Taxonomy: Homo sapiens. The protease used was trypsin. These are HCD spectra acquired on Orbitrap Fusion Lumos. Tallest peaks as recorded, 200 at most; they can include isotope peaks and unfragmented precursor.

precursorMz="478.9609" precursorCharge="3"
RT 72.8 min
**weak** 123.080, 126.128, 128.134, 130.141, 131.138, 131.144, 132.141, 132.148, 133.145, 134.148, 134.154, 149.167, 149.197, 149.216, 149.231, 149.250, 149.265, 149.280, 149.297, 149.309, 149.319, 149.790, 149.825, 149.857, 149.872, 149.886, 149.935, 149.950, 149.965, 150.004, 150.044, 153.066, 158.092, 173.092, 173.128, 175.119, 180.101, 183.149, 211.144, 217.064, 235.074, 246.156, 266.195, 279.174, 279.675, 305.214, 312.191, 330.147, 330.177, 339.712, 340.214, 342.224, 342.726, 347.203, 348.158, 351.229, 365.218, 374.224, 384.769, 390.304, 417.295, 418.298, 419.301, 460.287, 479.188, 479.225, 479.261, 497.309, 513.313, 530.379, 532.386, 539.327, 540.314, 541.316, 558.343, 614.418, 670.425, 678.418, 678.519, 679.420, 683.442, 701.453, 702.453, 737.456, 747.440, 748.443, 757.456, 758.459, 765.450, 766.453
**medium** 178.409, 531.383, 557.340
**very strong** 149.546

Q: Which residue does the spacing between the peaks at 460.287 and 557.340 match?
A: The two peaks differ by 97.053; this matches proline (P), residue mass 97.053.

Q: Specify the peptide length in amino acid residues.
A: The peptide is 10 residues long.

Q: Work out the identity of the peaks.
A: 126.13 (reporter ion), 128.13 (reporter ion), 130.14 (reporter ion), 131.14 (reporter ion), 131.14 (reporter ion), 132.14 (reporter ion), 132.15 (reporter ion), 133.15 (reporter ion), 134.15 (reporter ion), 134.15 (reporter ion), 158.09 (y1-17), 175.12 (y1), 246.16 (y2), 279.17 (y5(2+)), 279.68 (y5(2+)+i), 305.21 (whole tag), 312.19 (internal PLT), 330.15 (internal LM[Oxidation]S-18), 330.18 (y3-17), 347.20 (y3), 348.16 (internal LM[Oxidation]S), 390.30 (a1), 418.30 (b1), 419.30 (b1+i), 460.29 (y4), 531.38 (b2), 532.39 (b2+i), 539.33 (y5-18), 540.31 (y5-17), 541.32 (y5-17+i), 557.34 (y5), 558.34 (y5+i), 614.42 (b3-64), 670.43 (y6), 678.42 (b3), 679.42 (b3+i), 701.45 (b4-64), 702.45 (b4-64+i), 737.46 (a4), 747.44 (b4-18), 748.44 (b4-18+i), 757.46 (y7), 758.46 (y7+i), 765.45 (b4), 766.45 (b4+i)

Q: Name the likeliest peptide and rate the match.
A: [TMTpro]-ILM[Oxidation]SLPLTAR
P(correct): 0.99

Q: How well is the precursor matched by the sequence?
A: Calculated m/z 478.9606 implies an error of +0.6 ppm.

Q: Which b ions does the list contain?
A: b1, b2, b3 and b4.